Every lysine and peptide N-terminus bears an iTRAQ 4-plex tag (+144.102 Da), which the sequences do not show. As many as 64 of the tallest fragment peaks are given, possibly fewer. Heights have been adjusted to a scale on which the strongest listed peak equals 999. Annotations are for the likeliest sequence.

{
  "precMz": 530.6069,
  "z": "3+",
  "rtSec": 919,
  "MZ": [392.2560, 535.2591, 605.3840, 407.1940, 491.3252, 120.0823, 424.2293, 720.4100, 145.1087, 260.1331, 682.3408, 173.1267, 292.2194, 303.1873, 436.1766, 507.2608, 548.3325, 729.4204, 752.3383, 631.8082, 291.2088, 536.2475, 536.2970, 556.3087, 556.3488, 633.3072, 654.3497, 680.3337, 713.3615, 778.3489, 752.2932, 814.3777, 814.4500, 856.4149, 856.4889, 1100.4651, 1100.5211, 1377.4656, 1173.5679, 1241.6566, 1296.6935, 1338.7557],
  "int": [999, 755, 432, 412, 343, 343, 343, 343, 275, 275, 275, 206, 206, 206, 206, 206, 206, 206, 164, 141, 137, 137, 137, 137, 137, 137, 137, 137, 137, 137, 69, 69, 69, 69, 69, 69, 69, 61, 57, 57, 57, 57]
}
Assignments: 291.2088 (y1), 392.2560 (y2), 491.3252 (y3), 548.3325 (y4), 605.3840 (y5), 303.1873 (y5++), 720.4100 (y6), 260.1331 (b1), 407.1940 (b2), 535.2591 (b3), 682.3408 (b4), 752.3383 (b5-NH3), 507.2608 (a3), 120.0823 (Imm-F), 145.1087 (tag ion)
Proposed peptide: DFQFSTDGGVTK [firm, 99%]
Modifications: only the fixed ones | Elemental formula: C65[13C]6H108N16[15N]2O23 | Intensity explained: 62% | From protein: DUF985 domain-containing protein (COLO4_18072, A0A1R3JAI7) | Location: 125-136 | Organism: Corchorus olitorius | Neutral mass: 1588.799 Da | Order taken from the database: S5-T6

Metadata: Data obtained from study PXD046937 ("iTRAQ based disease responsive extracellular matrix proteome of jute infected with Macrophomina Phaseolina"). Sample species: Corchorus olitorius. The study asks how the extracellular matrix (cell wall) proteome of jute seedlings changes over time after infection with the stem rot fungus Macrophomina phaseolina. An uninfected control and samples taken at 24, 48 and 96 hours post infection were labelled with iTRAQ 4-plex, pooled, split by SCX into eight fractions and analysed by LC-MS/MS, with four biological replicates described. Conditions of this sample: run type: fraction series; material: seedling extracellular matrix; extract: CaCl2-extracted cell wall proteins; itraq mix: uninfected control (114), Macrophomina phaseolina infected 24 h (115), 48 h (116), 96 h (117); fraction: SCX fraction 7. The proteins had been digested by trypsin. Instrument: TripleTOF 6600.